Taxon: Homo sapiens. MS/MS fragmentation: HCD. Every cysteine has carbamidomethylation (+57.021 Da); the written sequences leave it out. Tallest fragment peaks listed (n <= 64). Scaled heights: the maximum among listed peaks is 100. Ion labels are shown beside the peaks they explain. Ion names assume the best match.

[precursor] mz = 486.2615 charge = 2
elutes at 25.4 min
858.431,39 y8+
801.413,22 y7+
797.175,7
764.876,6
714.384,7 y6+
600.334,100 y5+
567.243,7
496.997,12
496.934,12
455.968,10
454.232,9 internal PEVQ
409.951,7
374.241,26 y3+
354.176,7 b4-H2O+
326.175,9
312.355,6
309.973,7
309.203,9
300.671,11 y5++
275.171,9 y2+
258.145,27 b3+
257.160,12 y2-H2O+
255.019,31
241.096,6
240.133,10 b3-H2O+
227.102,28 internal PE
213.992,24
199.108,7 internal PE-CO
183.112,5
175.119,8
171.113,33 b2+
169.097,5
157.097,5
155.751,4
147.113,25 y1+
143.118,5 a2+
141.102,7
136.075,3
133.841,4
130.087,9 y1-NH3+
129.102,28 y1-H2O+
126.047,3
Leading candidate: LGSNPEVQK
Conf.: 99%
PTMs: none
Formula: C41H70N12O15
From protein: Cytochrome P450 4V2 (CYP4V2, Q6ZWL3)
Protein positions: 345-353
Species: Homo sapiens
Measured neutral mass: 970.508 Da
Order not fixed by the main ion series: P5-E6